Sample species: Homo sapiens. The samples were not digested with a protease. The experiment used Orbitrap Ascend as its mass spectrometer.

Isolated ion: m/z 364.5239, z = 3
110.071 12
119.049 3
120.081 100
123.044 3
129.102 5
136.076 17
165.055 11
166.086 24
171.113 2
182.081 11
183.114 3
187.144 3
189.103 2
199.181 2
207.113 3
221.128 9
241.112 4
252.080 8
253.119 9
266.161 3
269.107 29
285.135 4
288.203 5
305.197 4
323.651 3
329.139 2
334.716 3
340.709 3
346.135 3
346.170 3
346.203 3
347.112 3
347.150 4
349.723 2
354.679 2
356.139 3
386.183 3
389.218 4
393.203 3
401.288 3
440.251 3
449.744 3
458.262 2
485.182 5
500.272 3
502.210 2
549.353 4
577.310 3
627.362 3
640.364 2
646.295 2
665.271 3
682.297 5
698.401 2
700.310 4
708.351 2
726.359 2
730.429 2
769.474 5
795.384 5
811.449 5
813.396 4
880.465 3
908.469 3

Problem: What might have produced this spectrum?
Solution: MHSEKLLSF - 0.99

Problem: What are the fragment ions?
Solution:
mz,ion
120.081,immonium F
269.107,b2
166.086,y1
110.071,immonium H
253.119,y2
485.182,b4
241.112,a2
356.139,b3
908.469,b8-H2O
458.262,int SEKL
708.351,b6-H2O
354.679,b6-H2O^2+
726.359,b6